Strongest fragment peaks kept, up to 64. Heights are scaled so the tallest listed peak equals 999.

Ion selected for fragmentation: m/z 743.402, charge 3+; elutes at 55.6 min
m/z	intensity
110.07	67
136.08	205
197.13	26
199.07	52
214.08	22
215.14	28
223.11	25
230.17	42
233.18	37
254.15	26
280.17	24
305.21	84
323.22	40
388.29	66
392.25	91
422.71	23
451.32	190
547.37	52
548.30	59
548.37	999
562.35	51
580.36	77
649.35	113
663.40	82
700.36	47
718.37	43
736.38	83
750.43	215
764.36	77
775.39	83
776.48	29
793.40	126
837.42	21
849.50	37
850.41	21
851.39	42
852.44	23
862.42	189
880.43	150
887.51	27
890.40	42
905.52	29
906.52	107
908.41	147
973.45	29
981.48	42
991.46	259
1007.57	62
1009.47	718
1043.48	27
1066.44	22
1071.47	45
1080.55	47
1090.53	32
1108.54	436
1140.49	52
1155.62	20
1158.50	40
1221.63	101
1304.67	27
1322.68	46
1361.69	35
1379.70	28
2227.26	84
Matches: {"(tmtpro)-NETSGSEVLTGVSDPK(tmtpro)": "99%"}
PTMs: a TMTpro tag on the N-terminus and a TMTpro tag on K16
Elemental formula: C82[13C]14H160N20[15N]4O35
Calculated mass: 2227.1829 Da
Matched intensity: 72%
Backbone bonds with an ion: 14 of 15
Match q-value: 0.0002
Source protein: Gamma-aminobutyric acid receptor subunit beta-1 (Gabrb1, P15431)
Organism: Rattus norvegicus
Observed mass: 2227.184 Da
Peaks accounted for: int. LT-18 197.13, int. LT 215.14, whole tag 305.21, y1 451.32, b2 548.30, y2 548.37, b3 649.35, y3 663.40, b4-18 718.37, b4 736.38, y4 750.43, b5-18 775.39, b5 793.40, y5 849.50, a6 852.44, b6-18 862.42, b6 880.43, y6 906.52, a7 981.48, b7-18 991.46, y7 1007.57, b7 1009.47, a8 1080.55, b8-18 1090.53, b8 1108.54, b9 1221.63, b10-18 1304.67, b10 1322.68, b11-18 1361.69, b11 1379.70

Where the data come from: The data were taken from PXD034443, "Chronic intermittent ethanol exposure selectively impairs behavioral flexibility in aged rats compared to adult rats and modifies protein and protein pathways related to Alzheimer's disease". Taxon: Rattus norvegicus. Young adult (8 weeks) and aged (70 weeks) rats received ethanol or water by gavage every other day ten times, then were tested for spatial memory and behavioral flexibility. Hippocampal proteomes and phosphoproteomes were compared between ethanol- and water-treated rats within each age group using TMTpro multiplexing, with one plex per age group fractionated into many runs. Recorded for this sample: material: hippocampus; time: aged (70 weeks old at start); tmt mix: ethanol gavage and water gavage rats; fraction: 17. Protein cleavage by trypsin. The mass spectrometer was Q Exactive HF.